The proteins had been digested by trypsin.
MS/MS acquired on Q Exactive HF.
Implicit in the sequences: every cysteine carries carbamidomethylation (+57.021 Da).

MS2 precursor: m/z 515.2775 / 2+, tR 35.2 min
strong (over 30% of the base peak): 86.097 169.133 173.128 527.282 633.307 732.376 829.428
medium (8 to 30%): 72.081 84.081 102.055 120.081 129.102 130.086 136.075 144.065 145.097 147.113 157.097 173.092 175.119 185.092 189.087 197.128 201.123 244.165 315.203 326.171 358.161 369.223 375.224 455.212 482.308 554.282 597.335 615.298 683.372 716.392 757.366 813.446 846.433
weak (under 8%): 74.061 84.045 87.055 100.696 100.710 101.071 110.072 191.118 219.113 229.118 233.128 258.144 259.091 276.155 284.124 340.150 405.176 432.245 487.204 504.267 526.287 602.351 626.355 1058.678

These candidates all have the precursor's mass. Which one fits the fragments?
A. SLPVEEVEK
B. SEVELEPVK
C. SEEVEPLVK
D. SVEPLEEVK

A, SLPVEEVEK.

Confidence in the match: almost certain, 99%
Peak annotations: 72.08: immonium V, 84.05: immonium E-H2O, 84.08: immonium K-NH3, 86.10: immonium L/I, 102.06: immonium E, 129.10: y1-H2O, 130.09: y1-NH3, 147.11: y1, 169.13: int. PV-CO, 173.13: a2, 197.13: int. PV, 201.12: b2, 229.12: int. VE, 258.14: y2-H2O, 259.09: int. EE, 276.16: y2, 326.17: int. PVE, 340.15: int. VEE-H2O, 358.16: int. VEE, 375.22: y3, 455.21: int. PVEE, 487.20: int. EEVE, 504.27: y4, 526.29: b5, 554.28: int. PVEEV, 615.30: y5-H2O, 633.31: y5, 732.38: y6, 829.43: y7
Likely co-fragmented peptide: TAVCDIPPR, charge 2, m/z 514.76; its peaks: 173.09: b2, 175.12: y1, 369.22: y3, 482.31: y4, 597.34: y5, 757.37: y6